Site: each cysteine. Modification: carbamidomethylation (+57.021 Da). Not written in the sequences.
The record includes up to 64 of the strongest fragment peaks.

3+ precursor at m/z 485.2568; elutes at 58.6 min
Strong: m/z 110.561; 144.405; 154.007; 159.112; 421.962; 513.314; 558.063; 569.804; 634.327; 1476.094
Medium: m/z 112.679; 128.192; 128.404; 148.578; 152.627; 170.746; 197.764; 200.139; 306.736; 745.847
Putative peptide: SVEWARPDLQPR (confidence 90%)
Calculated mass: 1452.7474 Da
Mass error: +0.8 ppm
Bonds covered: 3 of 11
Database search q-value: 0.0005
Species: Sparus aurata
Labelled peaks:
m/z 159.112: a2
m/z 513.314: y4
m/z 569.804: y9^2+
m/z 634.327: y10^2+

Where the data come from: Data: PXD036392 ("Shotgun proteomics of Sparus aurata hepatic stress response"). Sample source (organism): Sparus aurata. Proteolytic enzyme: trypsin. The instrument in this experiment was Q Exactive.